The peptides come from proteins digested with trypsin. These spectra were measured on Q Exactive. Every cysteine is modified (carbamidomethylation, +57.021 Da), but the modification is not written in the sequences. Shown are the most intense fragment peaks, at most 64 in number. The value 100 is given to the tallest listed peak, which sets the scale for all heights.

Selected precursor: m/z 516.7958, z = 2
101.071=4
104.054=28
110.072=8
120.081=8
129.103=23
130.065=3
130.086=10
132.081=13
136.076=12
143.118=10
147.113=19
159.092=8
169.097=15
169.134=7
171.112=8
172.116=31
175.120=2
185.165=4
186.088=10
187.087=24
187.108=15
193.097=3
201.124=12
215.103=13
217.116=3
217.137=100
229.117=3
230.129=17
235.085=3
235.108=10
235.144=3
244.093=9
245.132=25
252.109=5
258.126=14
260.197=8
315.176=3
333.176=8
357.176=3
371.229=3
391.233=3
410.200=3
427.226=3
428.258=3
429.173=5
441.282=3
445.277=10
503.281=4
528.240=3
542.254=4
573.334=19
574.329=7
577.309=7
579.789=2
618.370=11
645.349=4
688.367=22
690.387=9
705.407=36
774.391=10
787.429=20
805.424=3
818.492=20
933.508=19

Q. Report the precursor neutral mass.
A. Mass (neutral) 1031.577 Da, computed as (m/z − 1.00728) × 2.

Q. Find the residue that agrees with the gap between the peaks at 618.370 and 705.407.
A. The gap equals 87.037 and corresponds to serine (S), which has a residue mass of 87.032.

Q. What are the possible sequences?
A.
- VDLSARPFK (0.99)

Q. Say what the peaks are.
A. 147.113 y1 | 391.233 y3 | 618.370 y5 | 705.407 y6 | 818.492 y7 | 933.508 y8 | 215.103 b2 | 129.103 y1-H2O | 130.086 y1-NH3 | 688.367 y6-NH3 | 187.108 a2 | 315.176 internal SAR | 120.081 immonium F

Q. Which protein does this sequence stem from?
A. Thioredoxin reductase (cys-9, P51978), residues 89 to 97.

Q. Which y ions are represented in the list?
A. y1, y3, y5, y6, y7 and y8.